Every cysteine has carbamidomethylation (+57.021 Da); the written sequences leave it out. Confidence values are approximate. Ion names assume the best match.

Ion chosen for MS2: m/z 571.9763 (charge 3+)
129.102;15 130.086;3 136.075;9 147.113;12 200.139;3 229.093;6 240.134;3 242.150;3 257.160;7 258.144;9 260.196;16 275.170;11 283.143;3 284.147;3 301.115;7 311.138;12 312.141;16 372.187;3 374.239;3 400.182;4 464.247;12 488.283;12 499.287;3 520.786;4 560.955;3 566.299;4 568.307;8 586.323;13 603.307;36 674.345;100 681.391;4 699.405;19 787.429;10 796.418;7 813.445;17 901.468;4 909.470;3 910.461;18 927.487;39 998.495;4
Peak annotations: 674.35 is y(6) | 927.49 is b(8) | 603.31 is y(5) | 699.41 is b(6) | 910.46 is b(8)-NH3 | 813.45 is b(7) | 129.10 is y(1)-H2O | 586.32 is b(5) | 464.25 is b(8) 2+ | 147.11 is y(1) | 488.28 is y(4) | 275.17 is y(2) | 787.43 is y(7) | 258.14 is y(2)-NH3 | 568.31 is b(5)-H2O | 257.16 is y(2)-H2O | 796.42 is b(7)-NH3 | 301.12 is int. ADN | 229.09 is int. NN | 681.39 is b(6)-H2O | 520.79 is b(9) 2+ | 998.50 is y(9)-NH3 | 901.47 is y(8) | 566.30 is p-NH3 3+ | 400.18 is int. ADNV | 374.24 is y(3) | 242.15 is int. LQ | 130.09 is y(1)-NH3 | 499.29 is b(4) | 909.47 is b(8)-H2O
Ranked matches:
1. KLQESINNLADNVQK, 0.99
Elemental formula: C72H124N22O26
Theoretical neutral mass: 1712.9057 Da
Precursor error: +0.8 ppm
Share of listed intensity explained: 85%
Stretches of unproven order: K1-E4

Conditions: Sample organism: Homo sapiens. Acquired with HCD fragmentation.